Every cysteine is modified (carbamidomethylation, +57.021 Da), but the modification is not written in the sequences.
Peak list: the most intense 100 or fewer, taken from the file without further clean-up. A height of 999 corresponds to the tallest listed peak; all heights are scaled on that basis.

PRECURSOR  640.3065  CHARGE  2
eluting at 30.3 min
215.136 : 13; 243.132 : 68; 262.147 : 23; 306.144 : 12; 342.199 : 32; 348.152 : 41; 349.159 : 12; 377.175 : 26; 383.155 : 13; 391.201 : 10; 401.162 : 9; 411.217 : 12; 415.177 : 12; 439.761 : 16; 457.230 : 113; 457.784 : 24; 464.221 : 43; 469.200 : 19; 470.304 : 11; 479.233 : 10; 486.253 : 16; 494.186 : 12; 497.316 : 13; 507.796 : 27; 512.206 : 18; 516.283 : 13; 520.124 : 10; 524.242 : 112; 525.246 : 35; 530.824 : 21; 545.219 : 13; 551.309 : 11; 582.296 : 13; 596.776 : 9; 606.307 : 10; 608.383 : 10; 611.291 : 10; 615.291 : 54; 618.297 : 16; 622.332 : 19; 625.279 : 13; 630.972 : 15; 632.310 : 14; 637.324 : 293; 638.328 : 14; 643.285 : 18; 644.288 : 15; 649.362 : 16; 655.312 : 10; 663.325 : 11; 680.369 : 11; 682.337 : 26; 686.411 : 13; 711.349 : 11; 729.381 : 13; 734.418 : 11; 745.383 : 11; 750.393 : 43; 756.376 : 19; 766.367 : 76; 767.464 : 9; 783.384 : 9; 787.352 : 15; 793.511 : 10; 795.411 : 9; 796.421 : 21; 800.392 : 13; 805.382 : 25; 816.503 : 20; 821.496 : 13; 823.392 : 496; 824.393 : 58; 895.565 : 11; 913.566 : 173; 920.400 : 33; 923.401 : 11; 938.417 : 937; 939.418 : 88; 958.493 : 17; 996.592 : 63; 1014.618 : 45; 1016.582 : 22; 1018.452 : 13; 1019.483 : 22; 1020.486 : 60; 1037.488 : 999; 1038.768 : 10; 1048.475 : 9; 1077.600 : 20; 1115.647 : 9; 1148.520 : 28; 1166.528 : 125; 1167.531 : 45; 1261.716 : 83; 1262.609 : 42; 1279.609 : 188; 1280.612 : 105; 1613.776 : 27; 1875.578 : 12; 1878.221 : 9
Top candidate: LEVDGELFDSR
Reliability: confident
Molecular formula: C55H86N14O21 | Monoisotopic mass: 1278.6092 Da | Mass error: -8.4 ppm | Intensity explained: 74% | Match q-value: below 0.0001 | Protein match: Purine permease (PDIGIT_LOCUS10244, A0A9W4ULM8) | Location: 369-379
Assigned peaks: 1037.488: y(9); 938.417: y(8); 823.392: y(7); 637.324: y(5); 1279.609: prec; 1166.528: y(10); 457.230: b(4); 524.242: y(4); 1280.612: prec isotope; 939.418: y(8) isotope; 766.367: y(6); 243.132: b(2); 824.393: y(7) isotope; 615.291: a(6); 1167.531: y(10) isotope; 525.246: y(4) isotope; 920.400: y(8)-H2O; 342.199: b(3); 1148.520: y(10)-H2O; 377.175: y(3); 805.382: y(7)-H2O; 262.147: y(2); 1019.483: y(9)-H2O; 756.376: b(7); 643.285: b(6); 644.288: b(6) isotope; 638.328: y(5) isotope; 215.136: a(2); 625.279: b(6)-H2O; 1018.452: b(9); 415.177: int(DGEL); 401.162: int(EVDG)

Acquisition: The sample material stems from Periconia digitata. Sample conditions: strain: Y3 (CNCM I-4278); material: mycelium. Peptides were produced with trypsin as the protease. Note that the instrument was timsTOF Pro.